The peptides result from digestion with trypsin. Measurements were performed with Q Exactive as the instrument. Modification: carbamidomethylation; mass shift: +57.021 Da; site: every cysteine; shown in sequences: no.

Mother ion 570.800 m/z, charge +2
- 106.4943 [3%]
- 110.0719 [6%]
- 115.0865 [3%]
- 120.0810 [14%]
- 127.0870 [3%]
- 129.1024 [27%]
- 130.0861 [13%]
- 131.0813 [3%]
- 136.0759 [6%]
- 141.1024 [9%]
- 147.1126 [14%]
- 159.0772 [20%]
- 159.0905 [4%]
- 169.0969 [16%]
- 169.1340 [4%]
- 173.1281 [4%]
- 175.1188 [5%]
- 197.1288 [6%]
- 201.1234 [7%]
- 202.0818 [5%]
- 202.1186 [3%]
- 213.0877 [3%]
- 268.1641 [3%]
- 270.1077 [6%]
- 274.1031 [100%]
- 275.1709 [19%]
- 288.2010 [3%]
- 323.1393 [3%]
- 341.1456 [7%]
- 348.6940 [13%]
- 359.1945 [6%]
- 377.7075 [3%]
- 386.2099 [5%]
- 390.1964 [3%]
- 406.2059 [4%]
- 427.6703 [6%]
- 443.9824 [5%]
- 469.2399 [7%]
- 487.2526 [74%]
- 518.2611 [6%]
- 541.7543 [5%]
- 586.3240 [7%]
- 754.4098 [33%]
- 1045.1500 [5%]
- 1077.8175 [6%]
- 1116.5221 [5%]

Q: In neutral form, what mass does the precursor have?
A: 1139.585 Da, calculated as (m/z − 1.00728) × 2.

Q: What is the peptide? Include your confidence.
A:
  TGDIPAVPDGAK | 99%

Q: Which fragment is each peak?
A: 274.10 [b3]; 487.25 [y5]; 754.41 [y8]; 129.10 [y1-H2O]; 159.08 [b2]; 275.17 [y3]; 169.10 [PA internal]; 147.11 [y1]; 130.09 [y1-NH3]; 141.10 [PA-CO internal]; 469.24 [y5-H2O]; 586.32 [y6]; 201.12 [y2-NH3]; 341.15 [PDGA internal]; 270.11 [PDG internal]; 197.13 [VP internal]; 169.13 [VP-CO internal]; 131.08 [a2]; 268.16 [PAV internal]; 377.71 [y8^2]; 390.20 [y4]; 213.09 [PD internal]